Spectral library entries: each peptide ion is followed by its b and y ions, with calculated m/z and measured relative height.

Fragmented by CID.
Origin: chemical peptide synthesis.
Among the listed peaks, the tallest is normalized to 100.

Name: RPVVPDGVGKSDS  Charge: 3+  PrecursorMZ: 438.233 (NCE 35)
127.584; 0.02 b2++
177.118; 0.08 b3++
221.077; 0.28 y2
226.653; 0.83 b4++
247.116; 0.34 y5++
254.161; 1.34 b2
275.179; 0.77 b5++
296.650; 3.73 y6++
308.109; 0.83 y3
325.161; 6.73 y7++
332.692; 1.60 b6++
353.230; 2.36 b3
361.203; 3.82 b7++
382.675; 0.84 y8++
410.737; 56.45 b8++
431.201; 4.57 y9++
436.204; 0.02 y4
452.298; 34.33 b4
480.735; 0.78 y10++
493.225; 100.00 y5
503.296; 1.01 b10++
530.269; 0.53 y11++
549.351; 0.50 b5
592.294; 3.99 y6
604.325; 8.69 b12++
649.315; 3.43 y7
664.378; 4.01 b6
721.399; 8.37 b7
764.342; 1.43 y8
820.468; 0.25 b8
861.395; 0.60 y9
877.489; 0.01 b9

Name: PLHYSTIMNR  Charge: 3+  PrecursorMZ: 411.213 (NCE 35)
145.085; 0.06 y2++
175.119; 3.46 y1
210.605; 7.33 y3++
256.137; 4.55 b4++
267.147; 12.40 y4++
289.162; 18.08 y2
299.653; 34.33 b5++
317.671; 3.37 y5++
348.203; 10.30 b3
350.177; 11.46 b6++
361.187; 2.16 y6++
420.202; 100.00 y3
442.718; 3.58 y7++
472.239; 1.16 b8++
511.248; 6.88 y8++
511.266; 6.88 b4
529.260; 1.51 b9++
533.286; 26.00 y4
567.790; 2.53 y9++
598.298; 6.13 b5
634.334; 21.29 y5
699.346; 22.19 b6
721.366; 3.06 y6
812.430; 5.40 b7
884.429; 0.25 y7

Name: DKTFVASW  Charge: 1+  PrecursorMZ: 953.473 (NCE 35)
292.129; 1.82 y2
345.177; 4.94 b3
363.166; 2.19 y3
462.235; 3.65 y4
492.245; 10.89 b4
591.314; 57.28 b5
609.303; 8.97 y5
662.351; 90.48 b6
710.351; 7.34 y6
749.383; 100.00 b7
838.446; 39.97 y7

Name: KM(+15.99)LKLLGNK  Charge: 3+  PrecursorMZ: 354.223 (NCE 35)
131.081; 0.72 y2++
147.113; 12.71 y1
195.114; 1.91 b3++
216.134; 11.27 y4++
259.162; 14.11 b4++
261.156; 7.04 y2
272.676; 40.53 y5++
276.138; 10.94 b2
315.704; 18.66 b5++
318.177; 84.03 y3
336.724; 51.81 y6++
372.246; 20.58 b6++
389.222; 11.07 b3
393.266; 15.92 y7++
400.757; 7.60 b7++
431.261; 100.00 y4
466.784; 95.36 y8++
517.317; 24.15 b4
544.345; 19.14 y5
630.401; 2.76 b5
672.440; 2.54 y6
743.485; 0.34 b6
785.524; 0.69 y7
800.506; 0.23 b7

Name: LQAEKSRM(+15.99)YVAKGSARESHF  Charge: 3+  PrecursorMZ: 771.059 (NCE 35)
242.150; 2.57 b2
313.187; 1.05 b3
329.182; 0.44 b6++
390.177; 1.41 y3
407.233; 0.45 b7++
417.199; 0.32 y7++
442.230; 3.36 b4
445.709; 0.90 y8++
509.757; 1.87 y9++
562.282; 0.77 b9++
594.810; 1.38 y11++
611.816; 3.61 b10++
647.335; 5.95 b11++
675.321; 3.69 y5
676.341; 3.92 y12++
711.382; 10.44 b12++
746.358; 2.62 y6
749.859; 100.00 y13++
813.458; 0.49 b7
833.390; 1.60 y7
871.426; 1.32 y15++
890.411; 28.15 y8
896.978; 0.75 b16++
935.473; 5.71 y16++
960.493; 0.31 b8
999.994; 6.32 y17++
1018.506; 7.56 y9
1035.513; 7.71 y18++
1073.545; 2.47 b19++
1089.544; 8.83 y10
1123.556; 0.22 b9
1188.612; 0.39 y11
1222.625; 1.54 b10
1293.662; 0.83 b11
1421.757; 0.54 b12

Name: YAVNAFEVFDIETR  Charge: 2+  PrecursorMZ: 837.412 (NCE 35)
276.167; 7.32 y2
334.176; 4.52 b3
405.209; 17.00 y3
440.232; 8.14 y7++
448.219; 3.81 b4
518.293; 95.90 y4
519.256; 12.20 b5
578.288; 9.86 y9++
633.320; 89.94 y5
666.325; 15.04 b6
670.828; 13.71 y11++
780.389; 100.00 y6
879.457; 26.61 y7
894.436; 17.86 b8
1008.500; 69.68 y8
1041.504; 33.91 b9
1155.568; 21.52 y9
1156.531; 19.04 b10
1226.605; 37.04 y10
1269.615; 26.27 b11
1340.648; 17.37 y11
1398.658; 3.54 b12
1439.717; 5.87 y12
1499.705; 12.04 b13
1510.754; 9.22 y13

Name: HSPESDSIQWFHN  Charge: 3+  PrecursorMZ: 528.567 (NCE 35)
209.098; 2.06 y3++
225.098; 12.57 b2
226.100; 5.21 b4++
270.120; 52.59 y2
302.137; 14.00 y4++
322.151; 2.03 b3
327.130; 70.65 b6++
366.167; 45.36 y5++
370.646; 81.05 b7++
417.188; 56.15 y3
422.709; 24.26 y6++
427.188; 65.14 b8++
451.194; 18.47 b4
466.225; 25.10 y7++
491.217; 61.23 b9++
538.226; 4.64 b5
567.254; 5.14 y9++
584.257; 54.59 b10++
603.267; 92.92 y4
653.253; 23.96 b6
657.791; 34.64 b11++
680.302; 13.22 y11++
731.326; 100.00 y5
740.285; 46.00 b7
844.410; 21.74 y6
853.369; 20.72 b8
931.442; 0.23 y7
981.427; 15.67 b9
1167.506; 0.97 b10